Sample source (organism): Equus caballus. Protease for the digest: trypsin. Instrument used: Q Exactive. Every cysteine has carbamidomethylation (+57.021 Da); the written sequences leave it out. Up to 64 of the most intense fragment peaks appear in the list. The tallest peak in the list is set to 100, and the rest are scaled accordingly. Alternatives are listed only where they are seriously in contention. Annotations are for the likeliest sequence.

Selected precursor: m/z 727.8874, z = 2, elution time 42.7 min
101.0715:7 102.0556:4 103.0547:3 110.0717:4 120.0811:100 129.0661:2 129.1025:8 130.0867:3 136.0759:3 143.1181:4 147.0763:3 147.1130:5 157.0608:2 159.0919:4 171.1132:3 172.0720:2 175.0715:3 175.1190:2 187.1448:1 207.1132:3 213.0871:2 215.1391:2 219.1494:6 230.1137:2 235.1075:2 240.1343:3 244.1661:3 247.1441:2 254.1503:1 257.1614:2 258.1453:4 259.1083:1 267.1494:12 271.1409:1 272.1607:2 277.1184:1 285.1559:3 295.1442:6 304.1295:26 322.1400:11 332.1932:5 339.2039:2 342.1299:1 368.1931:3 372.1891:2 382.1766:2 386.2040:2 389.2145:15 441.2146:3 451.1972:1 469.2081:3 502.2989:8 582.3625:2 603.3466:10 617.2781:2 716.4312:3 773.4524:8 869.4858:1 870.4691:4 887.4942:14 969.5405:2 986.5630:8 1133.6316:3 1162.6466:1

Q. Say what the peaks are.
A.
- imm. F, 120.0811
- b3-H2O, 304.1295
- y4, 389.2145
- y9, 887.4942
- internal FF-CO, 267.1494
- b3, 322.1400
- y6, 603.3466
- y8, 773.4524
- y1-H2O, 129.1025
- y5, 502.2989
- y10, 986.5630
- imm. Q, 101.0715
- internal FV-CO, 219.1494
- internal FF, 295.1442
- y1, 147.1130
- y3, 332.1932
- y2-NH3, 258.1453
- internal GL-CO, 143.1181
- y9-NH3, 870.4691
- y7, 716.4312
- internal NGL, 285.1559
- y11, 1133.6316
- b2, 175.0715
- internal SF-CO, 207.1132
- y1-NH3, 130.0867
- a4, 441.2146
- internal GL, 171.1132
- a2, 147.0763
- b4, 469.2081
- b2-H2O, 157.0608
- internal FV, 247.1441
- internal SF, 235.1075
- y4-NH3, 372.1891
- internal GLT, 272.1607
- y2-H2O, 257.1614
- internal NGLT, 386.2040
- internal SFF, 382.1766
- internal LT, 215.1391
- internal NG, 172.0720
- y10-NH3, 969.5405
- internal VNG, 271.1409
- internal LT-CO, 187.1448
- y9-H2O, 869.4858
- b4-H2O, 451.1972
- internal GLT-H2O, 254.1503

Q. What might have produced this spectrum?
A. SSFFVNGLTLGGQK
Assignment confidence: near certain

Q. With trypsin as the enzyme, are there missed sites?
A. None present.

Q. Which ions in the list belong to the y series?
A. y1, y3, y4, y5, y6, y7, y8, y9, y10 and y11.

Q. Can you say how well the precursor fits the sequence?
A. A theoretical m/z of 727.8855 puts the error at +2.6 ppm.